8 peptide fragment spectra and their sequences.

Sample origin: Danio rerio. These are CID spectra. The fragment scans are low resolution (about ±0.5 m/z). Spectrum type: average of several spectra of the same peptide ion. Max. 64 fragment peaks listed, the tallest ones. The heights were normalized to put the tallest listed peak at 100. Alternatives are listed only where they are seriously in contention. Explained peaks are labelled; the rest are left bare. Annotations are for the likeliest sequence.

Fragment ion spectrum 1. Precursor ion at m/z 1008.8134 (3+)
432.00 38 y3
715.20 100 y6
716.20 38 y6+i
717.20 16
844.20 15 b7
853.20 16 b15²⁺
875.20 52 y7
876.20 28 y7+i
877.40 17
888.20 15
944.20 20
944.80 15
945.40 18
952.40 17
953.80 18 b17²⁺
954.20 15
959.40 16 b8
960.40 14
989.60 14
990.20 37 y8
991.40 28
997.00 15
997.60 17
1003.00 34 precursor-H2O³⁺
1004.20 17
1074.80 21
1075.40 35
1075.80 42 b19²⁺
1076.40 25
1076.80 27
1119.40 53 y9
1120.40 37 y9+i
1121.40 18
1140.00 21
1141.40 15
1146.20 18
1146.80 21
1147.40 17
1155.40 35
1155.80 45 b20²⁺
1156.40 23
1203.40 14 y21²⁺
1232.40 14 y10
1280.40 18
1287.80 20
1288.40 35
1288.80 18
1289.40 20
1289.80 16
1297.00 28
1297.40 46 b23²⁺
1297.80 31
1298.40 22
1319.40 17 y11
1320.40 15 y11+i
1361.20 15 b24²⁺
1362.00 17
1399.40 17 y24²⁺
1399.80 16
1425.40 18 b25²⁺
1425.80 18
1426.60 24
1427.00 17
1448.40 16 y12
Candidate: VQLYDKPDFTGQAIESIEDC[Carbamidomethyl]PSVQER [99%]
Explained intensity: 48%

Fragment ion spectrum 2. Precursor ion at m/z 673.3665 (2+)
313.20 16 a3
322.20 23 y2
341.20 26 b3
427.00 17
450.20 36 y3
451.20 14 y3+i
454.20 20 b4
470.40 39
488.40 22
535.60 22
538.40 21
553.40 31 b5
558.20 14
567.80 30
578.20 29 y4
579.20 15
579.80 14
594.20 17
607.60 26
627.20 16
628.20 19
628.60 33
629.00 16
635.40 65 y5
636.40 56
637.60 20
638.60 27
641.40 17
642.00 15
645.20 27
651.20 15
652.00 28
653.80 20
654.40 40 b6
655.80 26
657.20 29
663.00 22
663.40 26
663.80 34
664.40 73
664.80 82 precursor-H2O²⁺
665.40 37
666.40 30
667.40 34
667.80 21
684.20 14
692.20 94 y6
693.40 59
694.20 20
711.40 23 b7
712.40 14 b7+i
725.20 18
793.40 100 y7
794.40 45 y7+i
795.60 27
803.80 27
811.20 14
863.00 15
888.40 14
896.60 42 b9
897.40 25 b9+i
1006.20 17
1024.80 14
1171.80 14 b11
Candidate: VLQLVTGGQQM[Oxidation]R [99%]
Explained intensity: 40%

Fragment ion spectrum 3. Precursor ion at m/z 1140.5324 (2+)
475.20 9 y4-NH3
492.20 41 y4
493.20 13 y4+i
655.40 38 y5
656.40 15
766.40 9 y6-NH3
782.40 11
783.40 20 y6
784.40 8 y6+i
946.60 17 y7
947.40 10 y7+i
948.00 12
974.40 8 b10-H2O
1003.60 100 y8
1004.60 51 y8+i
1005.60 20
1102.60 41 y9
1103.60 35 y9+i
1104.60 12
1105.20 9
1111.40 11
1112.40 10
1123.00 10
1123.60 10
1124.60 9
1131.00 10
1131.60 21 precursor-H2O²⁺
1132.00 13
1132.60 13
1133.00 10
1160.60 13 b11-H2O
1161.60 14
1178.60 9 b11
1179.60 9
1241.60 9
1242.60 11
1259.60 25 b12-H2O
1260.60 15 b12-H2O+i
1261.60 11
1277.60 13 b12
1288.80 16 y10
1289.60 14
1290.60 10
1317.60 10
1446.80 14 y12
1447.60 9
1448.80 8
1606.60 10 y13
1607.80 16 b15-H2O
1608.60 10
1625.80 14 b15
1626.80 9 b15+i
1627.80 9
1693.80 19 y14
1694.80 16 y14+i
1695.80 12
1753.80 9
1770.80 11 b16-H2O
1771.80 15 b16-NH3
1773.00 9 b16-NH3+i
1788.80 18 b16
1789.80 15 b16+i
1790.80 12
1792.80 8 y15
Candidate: VGSIMVSC[Carbamidomethyl]GTWVGYQYPGYR [99%]
Explained intensity: 68%

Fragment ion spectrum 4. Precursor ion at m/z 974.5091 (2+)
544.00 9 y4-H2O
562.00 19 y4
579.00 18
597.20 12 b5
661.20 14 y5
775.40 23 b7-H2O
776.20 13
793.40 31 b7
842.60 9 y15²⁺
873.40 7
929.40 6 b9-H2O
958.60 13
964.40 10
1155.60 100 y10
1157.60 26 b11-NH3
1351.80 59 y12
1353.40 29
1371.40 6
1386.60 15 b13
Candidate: YTFGQPVPGQVLVQVC[Carbamidomethyl]R [90%]
Explained intensity: 77%

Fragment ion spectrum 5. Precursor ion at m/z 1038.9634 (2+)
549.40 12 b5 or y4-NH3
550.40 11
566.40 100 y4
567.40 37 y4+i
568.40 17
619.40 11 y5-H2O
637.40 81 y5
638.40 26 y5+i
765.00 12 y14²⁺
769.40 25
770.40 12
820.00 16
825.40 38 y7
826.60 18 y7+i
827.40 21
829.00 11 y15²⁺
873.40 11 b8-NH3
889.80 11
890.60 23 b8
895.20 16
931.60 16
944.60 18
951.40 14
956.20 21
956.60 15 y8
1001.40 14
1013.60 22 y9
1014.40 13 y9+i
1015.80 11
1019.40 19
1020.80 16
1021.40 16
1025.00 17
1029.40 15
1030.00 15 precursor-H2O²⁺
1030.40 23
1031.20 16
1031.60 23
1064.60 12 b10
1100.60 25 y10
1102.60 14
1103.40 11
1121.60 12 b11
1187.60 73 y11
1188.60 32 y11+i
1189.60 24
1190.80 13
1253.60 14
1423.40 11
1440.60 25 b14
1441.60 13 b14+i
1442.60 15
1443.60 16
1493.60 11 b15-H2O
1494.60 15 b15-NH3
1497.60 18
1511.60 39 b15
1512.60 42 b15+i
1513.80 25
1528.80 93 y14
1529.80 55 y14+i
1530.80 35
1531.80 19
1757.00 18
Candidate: SAMMQPMISSGMGMAPFFR [99%]
Explained intensity: 60%

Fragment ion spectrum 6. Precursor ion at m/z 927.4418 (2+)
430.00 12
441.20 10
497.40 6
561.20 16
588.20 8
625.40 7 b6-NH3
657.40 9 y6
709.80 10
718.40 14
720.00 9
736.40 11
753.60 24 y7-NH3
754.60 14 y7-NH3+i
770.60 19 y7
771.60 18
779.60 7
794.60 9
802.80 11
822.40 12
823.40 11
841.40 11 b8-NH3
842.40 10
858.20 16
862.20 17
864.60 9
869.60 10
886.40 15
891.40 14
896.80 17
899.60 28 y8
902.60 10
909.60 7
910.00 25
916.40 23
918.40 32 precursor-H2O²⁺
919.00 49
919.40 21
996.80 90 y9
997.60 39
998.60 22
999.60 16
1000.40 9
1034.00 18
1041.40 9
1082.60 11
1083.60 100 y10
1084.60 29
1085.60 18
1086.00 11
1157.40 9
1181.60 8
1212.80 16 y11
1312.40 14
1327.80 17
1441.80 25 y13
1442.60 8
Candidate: SPDLDNESPELNIEGPK [99%]
Explained intensity: 37%

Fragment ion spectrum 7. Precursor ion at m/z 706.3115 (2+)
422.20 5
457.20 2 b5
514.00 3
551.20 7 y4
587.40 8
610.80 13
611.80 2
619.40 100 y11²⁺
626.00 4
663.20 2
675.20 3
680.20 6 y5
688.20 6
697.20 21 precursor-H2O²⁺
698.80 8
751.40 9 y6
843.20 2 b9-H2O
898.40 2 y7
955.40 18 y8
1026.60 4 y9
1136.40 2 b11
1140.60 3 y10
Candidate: SSPNAGM[Oxidation]AEFQEK [99%]
Explained intensity: 77%

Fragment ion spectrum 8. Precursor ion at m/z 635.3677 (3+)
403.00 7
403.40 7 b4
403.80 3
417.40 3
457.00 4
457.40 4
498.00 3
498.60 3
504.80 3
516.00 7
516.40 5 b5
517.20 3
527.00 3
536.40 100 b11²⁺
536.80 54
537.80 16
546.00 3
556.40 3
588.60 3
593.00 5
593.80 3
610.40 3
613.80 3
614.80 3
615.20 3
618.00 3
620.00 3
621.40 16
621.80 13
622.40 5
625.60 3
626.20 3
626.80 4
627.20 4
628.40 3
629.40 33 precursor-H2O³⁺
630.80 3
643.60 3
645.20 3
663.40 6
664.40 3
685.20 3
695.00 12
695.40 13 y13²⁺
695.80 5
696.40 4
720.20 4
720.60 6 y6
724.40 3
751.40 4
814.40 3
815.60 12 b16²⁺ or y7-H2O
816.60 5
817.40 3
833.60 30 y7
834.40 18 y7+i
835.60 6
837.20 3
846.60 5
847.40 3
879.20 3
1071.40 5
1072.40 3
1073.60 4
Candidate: SLTTLGKVISALAEMNKK [90%]
Explained intensity: 43%